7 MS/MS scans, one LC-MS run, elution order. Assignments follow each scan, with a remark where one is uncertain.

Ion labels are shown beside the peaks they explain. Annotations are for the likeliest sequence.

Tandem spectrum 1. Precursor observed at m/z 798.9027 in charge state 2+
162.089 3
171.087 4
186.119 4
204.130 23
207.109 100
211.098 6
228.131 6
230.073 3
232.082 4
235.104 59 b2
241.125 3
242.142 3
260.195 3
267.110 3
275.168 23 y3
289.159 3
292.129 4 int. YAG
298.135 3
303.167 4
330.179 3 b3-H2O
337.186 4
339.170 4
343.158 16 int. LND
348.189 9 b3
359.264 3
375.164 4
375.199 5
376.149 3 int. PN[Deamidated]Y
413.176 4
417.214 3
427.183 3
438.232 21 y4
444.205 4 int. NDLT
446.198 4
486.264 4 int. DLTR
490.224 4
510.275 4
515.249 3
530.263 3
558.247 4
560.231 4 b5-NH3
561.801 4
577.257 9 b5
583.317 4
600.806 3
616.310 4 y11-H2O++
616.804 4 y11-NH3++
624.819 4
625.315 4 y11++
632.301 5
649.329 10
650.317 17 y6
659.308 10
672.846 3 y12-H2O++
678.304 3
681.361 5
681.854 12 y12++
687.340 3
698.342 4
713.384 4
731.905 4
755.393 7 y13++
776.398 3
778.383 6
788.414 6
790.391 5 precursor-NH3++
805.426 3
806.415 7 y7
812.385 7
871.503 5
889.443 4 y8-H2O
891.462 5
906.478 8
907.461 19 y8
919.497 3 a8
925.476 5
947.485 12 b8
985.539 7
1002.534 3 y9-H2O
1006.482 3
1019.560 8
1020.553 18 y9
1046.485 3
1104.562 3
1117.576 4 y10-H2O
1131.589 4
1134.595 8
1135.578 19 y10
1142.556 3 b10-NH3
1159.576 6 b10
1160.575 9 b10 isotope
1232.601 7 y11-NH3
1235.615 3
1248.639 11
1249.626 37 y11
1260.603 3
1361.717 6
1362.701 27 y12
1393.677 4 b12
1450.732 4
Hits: {"SFLNDLTRPN[Deamidated]YAGK": 0.98}
Backbone bonds with an ion: 11 of 13; Species: Pseudomonas phage

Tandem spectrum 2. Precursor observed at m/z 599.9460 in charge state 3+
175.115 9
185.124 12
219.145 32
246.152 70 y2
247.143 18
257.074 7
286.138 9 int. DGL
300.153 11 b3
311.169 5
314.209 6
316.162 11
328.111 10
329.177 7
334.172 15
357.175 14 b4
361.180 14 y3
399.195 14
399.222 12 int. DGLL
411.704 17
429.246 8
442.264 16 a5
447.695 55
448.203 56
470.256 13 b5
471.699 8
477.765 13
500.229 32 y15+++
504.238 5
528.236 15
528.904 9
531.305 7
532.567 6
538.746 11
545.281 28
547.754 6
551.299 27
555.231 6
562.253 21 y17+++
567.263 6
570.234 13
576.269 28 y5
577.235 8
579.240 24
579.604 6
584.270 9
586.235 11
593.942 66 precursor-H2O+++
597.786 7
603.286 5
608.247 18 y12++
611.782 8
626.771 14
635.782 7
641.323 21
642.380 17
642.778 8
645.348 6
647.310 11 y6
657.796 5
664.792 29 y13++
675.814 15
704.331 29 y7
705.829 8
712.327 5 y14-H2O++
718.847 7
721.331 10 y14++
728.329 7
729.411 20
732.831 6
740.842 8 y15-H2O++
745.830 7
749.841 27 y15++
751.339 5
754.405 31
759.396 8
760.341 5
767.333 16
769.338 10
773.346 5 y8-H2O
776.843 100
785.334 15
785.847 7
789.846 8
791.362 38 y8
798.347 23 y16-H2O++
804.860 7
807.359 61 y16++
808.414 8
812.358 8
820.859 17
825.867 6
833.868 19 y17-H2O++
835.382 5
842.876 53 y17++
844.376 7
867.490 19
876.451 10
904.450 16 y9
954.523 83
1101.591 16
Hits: {"LADGLLGTDLSGAQSDAR with a calcium ion in place of two protons (+37.947 Da); the site is not settled": 0.90}
Species: Pseudomonas phage

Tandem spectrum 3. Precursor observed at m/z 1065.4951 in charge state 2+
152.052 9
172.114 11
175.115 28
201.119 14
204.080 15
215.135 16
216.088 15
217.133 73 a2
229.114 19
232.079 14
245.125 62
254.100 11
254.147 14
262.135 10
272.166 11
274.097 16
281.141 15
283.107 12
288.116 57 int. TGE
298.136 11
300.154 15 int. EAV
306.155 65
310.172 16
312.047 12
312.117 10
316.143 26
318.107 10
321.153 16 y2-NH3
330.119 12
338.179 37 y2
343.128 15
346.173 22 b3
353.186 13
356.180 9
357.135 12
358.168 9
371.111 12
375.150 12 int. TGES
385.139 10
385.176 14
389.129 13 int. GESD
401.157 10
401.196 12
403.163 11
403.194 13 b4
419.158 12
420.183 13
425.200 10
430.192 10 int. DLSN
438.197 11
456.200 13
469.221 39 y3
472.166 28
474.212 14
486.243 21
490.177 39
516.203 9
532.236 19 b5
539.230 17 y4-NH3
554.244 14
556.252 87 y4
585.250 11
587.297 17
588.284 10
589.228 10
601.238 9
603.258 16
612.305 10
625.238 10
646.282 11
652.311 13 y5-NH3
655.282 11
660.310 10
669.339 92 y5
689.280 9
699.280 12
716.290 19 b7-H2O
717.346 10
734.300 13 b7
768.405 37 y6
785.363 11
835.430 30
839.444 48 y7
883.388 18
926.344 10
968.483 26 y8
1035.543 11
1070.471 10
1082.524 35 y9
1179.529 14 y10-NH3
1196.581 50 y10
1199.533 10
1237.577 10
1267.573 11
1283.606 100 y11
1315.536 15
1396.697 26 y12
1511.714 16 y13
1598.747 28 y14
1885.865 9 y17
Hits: {"MLTGESDLSNNEAVLSMYR": 0.99}
Backbone bonds with an ion: 16 of 18; Species: Pseudomonas phage; Cleavage: one end was not made by the enzyme

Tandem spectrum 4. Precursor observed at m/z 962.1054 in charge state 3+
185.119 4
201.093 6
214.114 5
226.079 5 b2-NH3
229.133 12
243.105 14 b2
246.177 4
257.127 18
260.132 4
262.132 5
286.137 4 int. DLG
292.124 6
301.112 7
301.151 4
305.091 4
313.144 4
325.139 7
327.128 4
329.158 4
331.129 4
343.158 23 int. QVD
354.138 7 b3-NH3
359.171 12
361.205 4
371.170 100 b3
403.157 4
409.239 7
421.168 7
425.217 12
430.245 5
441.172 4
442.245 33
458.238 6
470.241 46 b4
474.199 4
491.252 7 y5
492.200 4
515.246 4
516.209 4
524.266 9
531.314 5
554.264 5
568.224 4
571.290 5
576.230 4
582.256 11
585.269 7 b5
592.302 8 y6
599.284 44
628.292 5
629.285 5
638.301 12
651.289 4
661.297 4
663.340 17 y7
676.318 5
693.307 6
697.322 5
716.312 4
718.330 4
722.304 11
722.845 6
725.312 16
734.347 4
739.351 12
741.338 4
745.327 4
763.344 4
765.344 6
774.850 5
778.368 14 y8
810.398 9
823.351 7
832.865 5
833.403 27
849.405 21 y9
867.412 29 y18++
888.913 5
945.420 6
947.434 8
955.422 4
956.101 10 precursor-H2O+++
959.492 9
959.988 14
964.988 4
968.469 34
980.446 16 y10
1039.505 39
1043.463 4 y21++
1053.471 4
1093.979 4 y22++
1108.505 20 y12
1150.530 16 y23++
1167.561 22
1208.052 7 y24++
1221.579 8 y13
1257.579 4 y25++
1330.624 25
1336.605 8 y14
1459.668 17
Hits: {"NQQVDLTAENVAQVDLGAMADATGTGTR with a calcium ion in place of two protons (+37.947 Da) (unlocalised)": 0.90}
Species: Pseudomonas phage

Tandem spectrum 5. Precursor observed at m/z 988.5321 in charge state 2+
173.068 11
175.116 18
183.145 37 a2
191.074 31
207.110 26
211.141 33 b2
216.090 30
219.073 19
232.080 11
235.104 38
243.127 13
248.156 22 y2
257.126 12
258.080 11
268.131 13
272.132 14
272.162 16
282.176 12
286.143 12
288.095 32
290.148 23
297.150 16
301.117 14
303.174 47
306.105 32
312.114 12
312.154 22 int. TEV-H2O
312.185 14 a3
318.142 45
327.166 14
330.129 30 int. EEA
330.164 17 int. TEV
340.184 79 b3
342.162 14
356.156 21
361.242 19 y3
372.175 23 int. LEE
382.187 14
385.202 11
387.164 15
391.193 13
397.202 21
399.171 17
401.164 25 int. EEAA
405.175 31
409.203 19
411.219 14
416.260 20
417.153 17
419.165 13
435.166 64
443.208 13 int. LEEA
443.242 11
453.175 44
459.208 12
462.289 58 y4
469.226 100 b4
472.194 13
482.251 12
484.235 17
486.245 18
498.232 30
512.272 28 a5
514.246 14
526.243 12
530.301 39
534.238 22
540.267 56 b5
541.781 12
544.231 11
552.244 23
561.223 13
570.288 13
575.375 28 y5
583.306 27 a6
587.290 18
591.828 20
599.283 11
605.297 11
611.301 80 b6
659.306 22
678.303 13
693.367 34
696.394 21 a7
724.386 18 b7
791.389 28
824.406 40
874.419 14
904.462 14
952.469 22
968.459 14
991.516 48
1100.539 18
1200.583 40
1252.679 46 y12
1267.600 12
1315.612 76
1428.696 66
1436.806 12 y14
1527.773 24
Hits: {"PLEEAALGSGFTEVITITK": 0.99}
Backbone bonds with an ion: 10 of 18; Species: Pseudomonas phage

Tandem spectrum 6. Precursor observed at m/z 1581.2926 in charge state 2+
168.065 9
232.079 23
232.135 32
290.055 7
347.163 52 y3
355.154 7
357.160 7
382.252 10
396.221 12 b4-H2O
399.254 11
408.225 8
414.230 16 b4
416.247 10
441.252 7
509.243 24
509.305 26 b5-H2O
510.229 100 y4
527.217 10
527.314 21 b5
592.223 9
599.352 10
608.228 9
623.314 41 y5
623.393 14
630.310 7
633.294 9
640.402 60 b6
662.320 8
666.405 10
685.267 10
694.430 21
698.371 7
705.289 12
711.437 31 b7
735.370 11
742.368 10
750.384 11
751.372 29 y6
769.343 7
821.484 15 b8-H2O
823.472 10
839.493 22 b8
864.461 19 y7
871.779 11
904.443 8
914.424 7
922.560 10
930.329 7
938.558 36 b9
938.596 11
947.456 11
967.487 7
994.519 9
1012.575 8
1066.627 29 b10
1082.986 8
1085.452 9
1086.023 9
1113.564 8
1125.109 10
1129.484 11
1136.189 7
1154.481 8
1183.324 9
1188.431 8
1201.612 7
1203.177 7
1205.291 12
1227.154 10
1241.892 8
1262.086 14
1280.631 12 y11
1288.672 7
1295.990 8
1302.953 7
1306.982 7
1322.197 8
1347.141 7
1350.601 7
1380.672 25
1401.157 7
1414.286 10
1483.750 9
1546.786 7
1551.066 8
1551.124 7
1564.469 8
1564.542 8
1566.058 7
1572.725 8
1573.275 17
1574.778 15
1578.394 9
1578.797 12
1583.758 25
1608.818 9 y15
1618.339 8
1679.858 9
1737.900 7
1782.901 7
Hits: {"AQITLLAQVQNGNMAGGITGTEELQIYN[Deamidated]GR": 0.90}
Backbone bonds with an ion: 14 of 29; Species: Pseudomonas phage

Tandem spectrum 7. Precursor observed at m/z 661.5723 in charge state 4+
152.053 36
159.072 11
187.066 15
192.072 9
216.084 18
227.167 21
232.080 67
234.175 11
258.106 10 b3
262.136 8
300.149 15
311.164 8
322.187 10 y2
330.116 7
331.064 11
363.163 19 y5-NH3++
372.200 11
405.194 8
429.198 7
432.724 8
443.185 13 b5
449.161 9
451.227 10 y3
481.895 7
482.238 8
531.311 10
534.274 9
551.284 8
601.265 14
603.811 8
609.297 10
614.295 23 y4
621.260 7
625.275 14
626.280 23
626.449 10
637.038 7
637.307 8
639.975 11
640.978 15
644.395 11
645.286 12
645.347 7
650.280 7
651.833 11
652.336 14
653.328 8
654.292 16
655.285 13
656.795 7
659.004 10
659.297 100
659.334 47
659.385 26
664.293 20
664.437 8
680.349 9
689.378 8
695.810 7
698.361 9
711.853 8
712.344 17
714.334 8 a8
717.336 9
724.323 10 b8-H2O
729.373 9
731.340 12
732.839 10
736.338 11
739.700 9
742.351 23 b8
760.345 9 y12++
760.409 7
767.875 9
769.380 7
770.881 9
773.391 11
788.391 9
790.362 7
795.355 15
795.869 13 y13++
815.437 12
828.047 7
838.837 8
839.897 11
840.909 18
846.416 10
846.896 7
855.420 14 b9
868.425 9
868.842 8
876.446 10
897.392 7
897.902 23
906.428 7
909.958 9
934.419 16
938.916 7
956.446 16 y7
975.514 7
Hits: {"DAAGQPTTLVVAADEILDVQYEFR and a sodium ion in place of a proton (+21.982 Da), position not fixed by the fragments": 0.40, "something unlisted": 0.60}

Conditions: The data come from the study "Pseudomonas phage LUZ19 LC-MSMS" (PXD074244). Sample species: Pseudomonas phage LUZ19. SDT buffer lysis (SDS, DTT, 95°C), FASP trypsin digestion; nanoLC on Acclaim PepMap C18 (100 min gradient) with Impact II QTOF, CaptiveSpray nanoBooster, data-dependent CID MS/MS. Proteins were cut into peptides with trypsin. Analysis was carried out on impact II.